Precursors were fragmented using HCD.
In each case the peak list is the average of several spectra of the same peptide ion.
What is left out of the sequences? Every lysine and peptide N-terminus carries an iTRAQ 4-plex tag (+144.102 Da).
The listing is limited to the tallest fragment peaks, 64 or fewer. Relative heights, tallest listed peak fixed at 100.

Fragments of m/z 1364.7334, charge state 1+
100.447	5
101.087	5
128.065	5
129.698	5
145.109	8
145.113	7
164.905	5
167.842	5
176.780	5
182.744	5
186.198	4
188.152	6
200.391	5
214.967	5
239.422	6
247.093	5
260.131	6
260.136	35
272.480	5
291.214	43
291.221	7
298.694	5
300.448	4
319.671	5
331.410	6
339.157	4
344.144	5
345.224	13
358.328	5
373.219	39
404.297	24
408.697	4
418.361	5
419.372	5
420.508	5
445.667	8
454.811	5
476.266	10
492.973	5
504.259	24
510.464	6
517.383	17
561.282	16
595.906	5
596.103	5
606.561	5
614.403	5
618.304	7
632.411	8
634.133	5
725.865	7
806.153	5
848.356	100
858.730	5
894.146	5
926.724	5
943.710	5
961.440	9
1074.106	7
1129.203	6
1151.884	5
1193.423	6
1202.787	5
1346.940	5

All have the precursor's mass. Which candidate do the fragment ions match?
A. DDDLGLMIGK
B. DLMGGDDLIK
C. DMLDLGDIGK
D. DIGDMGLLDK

Answer: B

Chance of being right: 99%
Fragment matches:
145.109  intact tag
260.136  b1
291.214  y1
344.144  int. DDL
345.224  a2
373.219  b2
404.297  y2
476.266  a3
504.259  b3
517.383  y3
561.282  b4
614.403  y4-H2O
618.304  b5
632.411  y4
848.356  b7
961.440  b8